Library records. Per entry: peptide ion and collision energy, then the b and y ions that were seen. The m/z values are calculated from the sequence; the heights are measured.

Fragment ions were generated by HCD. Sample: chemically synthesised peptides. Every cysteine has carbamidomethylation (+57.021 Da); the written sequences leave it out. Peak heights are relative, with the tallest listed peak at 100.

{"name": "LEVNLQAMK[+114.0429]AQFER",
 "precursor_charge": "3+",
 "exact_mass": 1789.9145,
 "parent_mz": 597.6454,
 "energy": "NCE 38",
 "MZ": [175.119,243.134,304.162,342.202,446.735,451.230,456.245,512.256,547.774,569.329,579.289,611.803,650.326,668.346,768.425,892.464,1023.504,1094.541,1222.600,1335.684,1449.727],
 "i": [28,73,13,5,7,31,10,6,2,4,37,2,100,4,2,46,50,87,37,9,3],
 "assignment": ["y_1","b_2","y_2","b_3","y_6^2+","y_3","b_4","y_7^2+","y_8^2+","b_5","y_4","y_9^2+","y_5","y_10^2+","b_7","y_6","y_7","y_8","y_9","y_10","y_11"]}

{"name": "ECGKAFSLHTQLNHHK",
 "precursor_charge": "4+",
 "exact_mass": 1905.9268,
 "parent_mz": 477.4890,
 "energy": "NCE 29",
 "MZ": [147.113,211.119,284.172,290.081,338.846,376.540,405.551,421.231,439.236,447.213,454.574,478.253,507.765,520.951,535.274,539.958,564.307,566.266,587.614,593.302,607.823,648.358,681.357,686.838,716.876,743.859,776.416,812.388,877.464],
 "i": [24,2,16,4,14,2,5,11,17,30,6,100,35,4,13,21,7,8,38,15,32,8,18,2,14,2,3,3,7],
 "assignment": ["y_1","y_3^2+","y_2","b_2","y_8^3+","y_9^3+","y_10^3+","y_3","y_7^2+","b_8^2+","y_11^3+","y_12^3+","y_8^2+","y_13^3+","y_4","y_14^3+","y_9^2+","b_10^2+","b_15^3+","y_15^3+","y_10^2+","y_5","y_11^2+","b_12^2+","y_12^2+","b_13^2+","y_6","b_14^2+","y_7"]}

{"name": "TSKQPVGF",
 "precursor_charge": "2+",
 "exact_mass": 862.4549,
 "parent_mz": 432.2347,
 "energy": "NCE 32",
 "MZ": [166.086,189.087,223.108,271.650,317.182,322.176,419.229,445.241,542.293,547.287,641.362,675.382,698.383,762.414],
 "i": [100,17,92,11,16,5,57,73,19,6,13,25,6,19],
 "assignment": ["y_1","b_2","y_2","b_5^2+","b_3","y_3","y_4","b_4","b_5","y_5","b_6","y_6","b_7","y_7"]}